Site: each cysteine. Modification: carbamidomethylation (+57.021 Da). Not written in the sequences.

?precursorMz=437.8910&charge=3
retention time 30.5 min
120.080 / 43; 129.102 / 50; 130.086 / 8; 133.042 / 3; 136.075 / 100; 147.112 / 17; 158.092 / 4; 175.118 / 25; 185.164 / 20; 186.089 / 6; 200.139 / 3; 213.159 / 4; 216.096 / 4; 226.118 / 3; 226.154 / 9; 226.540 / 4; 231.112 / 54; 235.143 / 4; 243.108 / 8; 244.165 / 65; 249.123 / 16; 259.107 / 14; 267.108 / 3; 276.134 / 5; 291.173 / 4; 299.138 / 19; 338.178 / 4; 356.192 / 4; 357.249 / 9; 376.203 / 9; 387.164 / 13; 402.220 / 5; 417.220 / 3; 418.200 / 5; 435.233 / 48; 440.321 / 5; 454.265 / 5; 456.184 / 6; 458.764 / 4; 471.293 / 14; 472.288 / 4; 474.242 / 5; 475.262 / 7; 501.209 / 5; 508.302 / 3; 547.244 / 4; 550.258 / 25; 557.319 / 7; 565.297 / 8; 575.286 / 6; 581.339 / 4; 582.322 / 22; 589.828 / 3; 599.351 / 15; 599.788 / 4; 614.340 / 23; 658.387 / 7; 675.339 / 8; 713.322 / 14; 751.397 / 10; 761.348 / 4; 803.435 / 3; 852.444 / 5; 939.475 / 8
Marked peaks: 175.118 is y1 | 557.319 is y4 | 614.340 is y5 | 751.397 is y6 | 376.203 is y6++ | 852.444 is y7 | 939.475 is y8 | 550.258 is y9++ | 599.788 is y10++ | 213.159 is b2 | 158.092 is y1-NH3 | 185.164 is a2 | 133.042 is imm. C(cam)
Match: IVCSTHGPVWR
Match confidence: 99%
Modified residues: only the fixed ones; Elemental formula: C58H90N18O15S; Theoretical neutral mass: 1310.6554 Da; Precursor error: -3.2 ppm; Intensity explained: 18%; Cleavages seen: 8 of 10; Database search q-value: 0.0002; From protein: Flavoprotein (Ferpe_0664, H9UB99); Protein positions: 220-230; Species: Fervidobacterium pennivorans; Order not fixed by the main ion series: P8-W10

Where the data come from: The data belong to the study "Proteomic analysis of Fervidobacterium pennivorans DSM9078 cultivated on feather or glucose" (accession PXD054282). Sampled organism(s): Fervidobacterium pennivorans DSM 9078. Recorded for this sample: strain: DSM 9078; genome: CP003260. The proteins were cleaved with trypsin. Run on Orbitrap Exploris 480.